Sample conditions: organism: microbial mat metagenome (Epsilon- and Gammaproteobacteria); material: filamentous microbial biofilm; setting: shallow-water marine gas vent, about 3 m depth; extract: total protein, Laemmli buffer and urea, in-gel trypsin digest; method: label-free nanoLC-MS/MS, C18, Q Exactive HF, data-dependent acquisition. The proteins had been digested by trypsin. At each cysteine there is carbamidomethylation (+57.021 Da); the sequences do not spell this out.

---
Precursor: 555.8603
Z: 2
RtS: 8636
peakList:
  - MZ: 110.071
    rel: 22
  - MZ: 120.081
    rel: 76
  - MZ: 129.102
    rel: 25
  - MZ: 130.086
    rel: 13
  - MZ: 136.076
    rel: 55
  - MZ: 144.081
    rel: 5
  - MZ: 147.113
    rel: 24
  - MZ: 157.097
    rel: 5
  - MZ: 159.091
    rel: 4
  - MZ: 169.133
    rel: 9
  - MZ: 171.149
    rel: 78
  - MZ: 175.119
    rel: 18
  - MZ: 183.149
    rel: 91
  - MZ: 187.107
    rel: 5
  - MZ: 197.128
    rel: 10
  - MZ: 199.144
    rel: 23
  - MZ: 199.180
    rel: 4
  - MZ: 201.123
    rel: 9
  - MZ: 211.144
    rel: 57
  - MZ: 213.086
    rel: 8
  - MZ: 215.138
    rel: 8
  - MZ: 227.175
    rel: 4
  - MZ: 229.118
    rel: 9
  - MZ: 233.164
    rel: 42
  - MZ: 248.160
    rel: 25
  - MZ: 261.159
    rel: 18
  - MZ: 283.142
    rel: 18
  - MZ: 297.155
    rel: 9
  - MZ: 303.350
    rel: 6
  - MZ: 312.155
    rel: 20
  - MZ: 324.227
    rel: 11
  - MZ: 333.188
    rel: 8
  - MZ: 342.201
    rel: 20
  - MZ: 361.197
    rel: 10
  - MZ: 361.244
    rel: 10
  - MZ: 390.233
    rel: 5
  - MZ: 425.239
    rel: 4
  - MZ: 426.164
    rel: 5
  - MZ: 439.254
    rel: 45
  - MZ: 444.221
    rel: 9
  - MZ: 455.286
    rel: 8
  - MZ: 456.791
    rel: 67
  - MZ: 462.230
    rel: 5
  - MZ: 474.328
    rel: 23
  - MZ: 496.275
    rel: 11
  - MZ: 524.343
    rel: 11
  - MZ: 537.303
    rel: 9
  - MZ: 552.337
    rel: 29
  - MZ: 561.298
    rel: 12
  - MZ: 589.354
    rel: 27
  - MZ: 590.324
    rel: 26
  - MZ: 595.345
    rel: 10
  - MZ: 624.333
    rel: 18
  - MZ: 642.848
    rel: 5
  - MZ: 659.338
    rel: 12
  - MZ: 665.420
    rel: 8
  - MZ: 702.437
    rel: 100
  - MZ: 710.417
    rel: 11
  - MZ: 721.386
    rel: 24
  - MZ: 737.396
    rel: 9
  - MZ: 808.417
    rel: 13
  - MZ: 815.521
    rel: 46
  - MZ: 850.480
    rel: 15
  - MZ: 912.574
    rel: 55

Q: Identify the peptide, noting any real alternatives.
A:
- VVPLIDIITK (99%)

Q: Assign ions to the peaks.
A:
- y1-H2O, 129.102
- y1-NH3, 130.086
- y1, 147.113
- a2, 171.149
- b2, 199.144
- y2, 248.160
- int(PLI), 324.227
- int(LID), 342.201
- y3, 361.244
- int(PLID), 439.254
- int(LIDI), 455.286
- y8^2, 456.791
- y4, 474.328
- int(PLIDI), 552.337
- y5, 589.354
- int(PLIDII), 665.420
- y6, 702.437
- y7, 815.521
- y8, 912.574